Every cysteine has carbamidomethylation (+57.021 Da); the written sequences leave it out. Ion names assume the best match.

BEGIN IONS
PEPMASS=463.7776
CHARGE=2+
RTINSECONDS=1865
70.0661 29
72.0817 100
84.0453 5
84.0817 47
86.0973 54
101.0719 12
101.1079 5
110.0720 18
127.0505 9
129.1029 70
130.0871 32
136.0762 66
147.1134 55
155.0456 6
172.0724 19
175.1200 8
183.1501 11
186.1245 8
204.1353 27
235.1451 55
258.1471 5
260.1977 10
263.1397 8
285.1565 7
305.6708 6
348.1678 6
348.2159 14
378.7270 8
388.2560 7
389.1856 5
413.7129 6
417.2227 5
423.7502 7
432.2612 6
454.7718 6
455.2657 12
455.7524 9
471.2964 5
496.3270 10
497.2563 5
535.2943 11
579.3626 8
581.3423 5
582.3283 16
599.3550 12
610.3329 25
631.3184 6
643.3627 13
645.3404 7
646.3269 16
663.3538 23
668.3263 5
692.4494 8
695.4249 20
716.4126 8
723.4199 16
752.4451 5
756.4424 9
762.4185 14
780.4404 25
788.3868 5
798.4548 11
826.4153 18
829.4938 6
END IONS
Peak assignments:
y(1): 147.1134
y(2): 204.1353
y(6): 716.4126
y(7): 829.4938
b(5): 610.3329
b(5)++: 305.6708
b(6): 723.4199
b(7): 780.4404
y(1)-H2O: 129.1029
y(1)-NH3: 130.0871
y(2)-H2O: 186.1245
a(2): 183.1501
a(6): 695.4249
a(7): 752.4451
precursor-H2O++: 454.7718
precursor-NH3++: 455.2657
internal NLG: 285.1565
immonium P: 70.0661
immonium E-H2O: 84.0453
immonium K-NH3: 84.0817
immonium L/I: 86.0973
immonium K: 101.1079
Peptide call: PIRENLGK [0.98]
Mods: none | Chemical formula: C40H71N13O12 | Mass error: +6.6 ppm | Intensity explained: 45% | Cleavages seen: 5 of 7 | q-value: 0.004 | Taxon: Homo sapiens | Specificity: one end was not made by the enzyme

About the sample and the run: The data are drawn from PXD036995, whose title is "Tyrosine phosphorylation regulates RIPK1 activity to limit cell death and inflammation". Species of origin: Homo sapiens. Sample details: strain: HEK293T; material: cells; genotype: overexpression of Flag-tagged human RIPK1; treatment: anti-Flag pull-down of Flag-RIPK1; extract: anti-Flag immunoprecipitate, in-gel tryptic digest. The peptides come from proteins digested with trypsin. Instrument used: Orbitrap Fusion. Fragmentation used: HCD.